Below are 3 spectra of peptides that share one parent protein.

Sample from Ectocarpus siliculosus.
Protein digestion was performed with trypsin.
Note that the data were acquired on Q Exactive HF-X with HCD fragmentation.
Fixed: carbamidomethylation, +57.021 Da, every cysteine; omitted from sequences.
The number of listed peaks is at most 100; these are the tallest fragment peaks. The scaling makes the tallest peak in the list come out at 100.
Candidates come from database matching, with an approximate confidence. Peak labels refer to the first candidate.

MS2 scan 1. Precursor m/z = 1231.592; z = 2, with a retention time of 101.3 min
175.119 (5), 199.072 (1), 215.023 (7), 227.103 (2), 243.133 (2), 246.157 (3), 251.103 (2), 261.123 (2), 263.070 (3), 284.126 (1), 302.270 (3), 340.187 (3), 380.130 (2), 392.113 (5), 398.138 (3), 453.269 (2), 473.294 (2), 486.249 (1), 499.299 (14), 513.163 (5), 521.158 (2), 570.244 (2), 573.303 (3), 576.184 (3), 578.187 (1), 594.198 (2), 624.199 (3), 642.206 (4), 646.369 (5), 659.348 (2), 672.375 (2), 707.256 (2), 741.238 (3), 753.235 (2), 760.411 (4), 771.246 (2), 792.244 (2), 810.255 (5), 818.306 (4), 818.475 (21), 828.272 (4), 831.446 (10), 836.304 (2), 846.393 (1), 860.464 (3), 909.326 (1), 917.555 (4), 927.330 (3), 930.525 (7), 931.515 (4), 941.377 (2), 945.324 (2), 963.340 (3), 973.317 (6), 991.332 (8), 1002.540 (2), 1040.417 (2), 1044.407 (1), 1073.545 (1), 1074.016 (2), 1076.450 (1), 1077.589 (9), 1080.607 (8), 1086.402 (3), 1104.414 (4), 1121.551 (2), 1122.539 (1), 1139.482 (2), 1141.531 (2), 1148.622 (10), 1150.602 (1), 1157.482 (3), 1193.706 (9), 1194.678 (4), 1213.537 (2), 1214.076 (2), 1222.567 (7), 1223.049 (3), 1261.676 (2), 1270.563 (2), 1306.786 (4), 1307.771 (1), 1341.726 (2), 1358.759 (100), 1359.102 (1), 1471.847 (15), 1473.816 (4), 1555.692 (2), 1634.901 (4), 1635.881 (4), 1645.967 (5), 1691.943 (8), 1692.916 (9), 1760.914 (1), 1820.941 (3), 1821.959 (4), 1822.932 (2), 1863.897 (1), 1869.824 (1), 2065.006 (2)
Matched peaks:
ion	m/z
y1	175.119
y2	246.157
b2	251.103
internal M[Oxidation]D	263.070
b3-H2O	380.130
internal M[Oxidation]DE	392.113
b3	398.138
y5	499.299
b4	513.163
internal M[Oxidation]DEE	521.158
b5-H2O	624.199
b5	642.206
y6	646.369
b6-CH4SO	707.256
b6-H2O	753.235
y7	760.411
b6	771.246
b7-H2O	810.255
b7	828.272
y8	831.446
y9	930.525
a8	963.340
b8-H2O	973.317
b8	991.332
b9-CH4SO	1040.417
y10	1077.589
b9-H2O	1086.402
b9	1104.414
y11	1148.622
p-H2O^2	1222.567
y13-NH3	1341.726
y13	1358.759
y14	1471.847
y15	1634.901
y16	1691.943
y17	1820.941
y17 isotope	1821.959
y19	2065.006
Ranked matches:
1) SYM[Oxidation]DEEGYIPIAFVANFPGVAR	0.99
Probable second peptide in the scan: LESEEDDPELIIYVPFTQVVK, 2+, precursor 1232.13. Ions: b2 243.133, b7 818.306, y7 818.475, b9 1044.407, y9 1080.607, b10 1157.482, b11 1270.563, y11 1306.786, y14 1645.967

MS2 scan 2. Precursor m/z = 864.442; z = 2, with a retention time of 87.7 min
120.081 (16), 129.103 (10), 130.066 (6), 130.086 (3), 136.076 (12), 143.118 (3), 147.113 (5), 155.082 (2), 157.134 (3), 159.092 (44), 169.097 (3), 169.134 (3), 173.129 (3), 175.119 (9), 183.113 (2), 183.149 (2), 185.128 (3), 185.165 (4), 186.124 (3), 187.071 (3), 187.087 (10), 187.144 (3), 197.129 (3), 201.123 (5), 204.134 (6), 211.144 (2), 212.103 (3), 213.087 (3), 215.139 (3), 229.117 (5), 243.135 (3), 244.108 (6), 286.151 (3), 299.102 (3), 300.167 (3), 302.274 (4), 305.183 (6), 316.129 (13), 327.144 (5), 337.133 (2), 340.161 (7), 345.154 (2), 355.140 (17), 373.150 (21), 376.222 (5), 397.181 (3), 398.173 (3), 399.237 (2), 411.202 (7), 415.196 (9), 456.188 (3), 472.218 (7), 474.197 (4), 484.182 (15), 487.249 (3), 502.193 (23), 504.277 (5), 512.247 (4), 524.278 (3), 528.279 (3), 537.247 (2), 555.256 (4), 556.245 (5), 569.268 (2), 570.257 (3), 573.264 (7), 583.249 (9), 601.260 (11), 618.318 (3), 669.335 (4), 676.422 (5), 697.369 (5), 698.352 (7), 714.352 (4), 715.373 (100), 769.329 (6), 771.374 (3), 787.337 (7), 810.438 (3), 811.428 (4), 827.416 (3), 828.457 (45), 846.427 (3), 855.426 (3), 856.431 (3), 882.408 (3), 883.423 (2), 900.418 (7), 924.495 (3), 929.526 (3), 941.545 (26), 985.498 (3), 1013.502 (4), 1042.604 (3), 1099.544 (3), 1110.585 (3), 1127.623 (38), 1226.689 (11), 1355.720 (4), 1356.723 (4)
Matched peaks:
ion	m/z
y1-H2O	129.103
y1-NH3	130.086
y1	147.113
imm W	159.092
internal LP-CO	183.149
y2-H2O	186.124
b2	187.071
internal EV-CO	201.123
y2	204.134
internal LP	211.144
internal PN	212.103
internal EV	229.117
internal GW	244.108
y3	305.183
internal WE	316.129
internal PNQ	340.161
a3	345.154
b3-H2O	355.140
b3	373.150
y4	376.222
internal VWL	399.237
internal PNQA	411.202
internal WEV	415.196
internal GWEV	472.218
a4	474.197
b4-H2O	484.182
y5-NH3	487.249
b4	502.193
y5	504.277
internal PNQAT	512.247
internal EVWL	528.279
internal PNQATG	569.268
a5	573.264
b5-H2O	583.249
b5	601.260
y6	618.318
y7-H2O	697.369
y7-NH3	698.352
y7	715.373
b6-H2O	769.329
b6	787.337
y8-H2O	810.438
y8-NH3	811.428
y8	828.457
p-H2O^2	855.426
b7-H2O	882.408
b7	900.418
y9	941.545
b8	1013.502
y10-NH3	1110.585
y10	1127.623
y11	1226.689
y12	1355.720
y12 isotope	1356.723
Ranked matches:
1) EGWEVWLLPNQATGK	0.99

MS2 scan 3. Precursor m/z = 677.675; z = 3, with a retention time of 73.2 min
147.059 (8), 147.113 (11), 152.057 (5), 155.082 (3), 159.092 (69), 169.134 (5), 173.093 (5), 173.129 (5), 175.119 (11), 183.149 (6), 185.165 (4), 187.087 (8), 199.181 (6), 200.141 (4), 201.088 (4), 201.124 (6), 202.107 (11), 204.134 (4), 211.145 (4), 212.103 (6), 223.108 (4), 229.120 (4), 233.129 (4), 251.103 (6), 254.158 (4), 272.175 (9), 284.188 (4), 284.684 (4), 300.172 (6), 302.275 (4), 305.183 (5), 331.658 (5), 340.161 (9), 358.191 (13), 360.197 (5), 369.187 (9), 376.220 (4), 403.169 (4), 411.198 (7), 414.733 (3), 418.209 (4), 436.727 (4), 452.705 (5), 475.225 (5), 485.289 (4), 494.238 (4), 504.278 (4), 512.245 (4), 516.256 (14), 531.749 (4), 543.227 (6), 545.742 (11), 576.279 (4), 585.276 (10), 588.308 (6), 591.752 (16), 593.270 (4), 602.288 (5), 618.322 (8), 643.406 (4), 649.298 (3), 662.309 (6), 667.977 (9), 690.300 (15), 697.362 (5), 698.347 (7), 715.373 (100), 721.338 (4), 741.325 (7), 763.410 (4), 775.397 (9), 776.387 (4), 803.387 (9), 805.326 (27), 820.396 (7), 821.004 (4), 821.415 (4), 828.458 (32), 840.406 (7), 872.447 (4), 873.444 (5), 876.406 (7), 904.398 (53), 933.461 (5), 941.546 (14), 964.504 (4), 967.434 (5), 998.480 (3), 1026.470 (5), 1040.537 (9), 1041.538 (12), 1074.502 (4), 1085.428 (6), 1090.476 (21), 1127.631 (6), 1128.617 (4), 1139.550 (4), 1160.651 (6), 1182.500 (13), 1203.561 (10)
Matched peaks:
ion	m/z
y1	147.113
internal AT-H2O	155.082
imm W	159.092
internal AT	173.093
internal LP-CO	183.149
internal EV-CO	201.124
y2	204.134
internal LP	211.145
internal PN	212.103
internal EV	229.120
internal WL-CO	272.175
internal WL	300.172
y3	305.183
internal PNQ	340.161
y7^2	358.191
b3-CH4SO	369.187
y4	376.220
b6^2	403.169
internal PNQA	411.198
y8^2	414.733
b7^2	452.705
y5	504.278
internal PNQAT	512.245
b8^2	545.742
b9^2	602.288
y6	618.322
y7-H2O	697.362
y7-NH3	698.347
y7	715.373
b6	805.326
y8	828.458
b7-CH4SO	840.406
a7	876.406
b7	904.398
y9	941.546
b8	1090.476
y10	1127.631
b9	1203.561
Ranked matches:
1) M[Oxidation]REGWEVWLLPNQATGK	0.99

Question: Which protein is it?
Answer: HTH La-type RNA-binding domain-containing protein (Esi_0028_0159, D8LK53).

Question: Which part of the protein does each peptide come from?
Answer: SYMDEEGYIPIAFVANFPGVAR (154-175), MREGWEVWLLPNQATGK (204-220), EGWEVWLLPNQATGK (206-220).

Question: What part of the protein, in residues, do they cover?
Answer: The coverage comes to 39 of 378 residues, or 10%.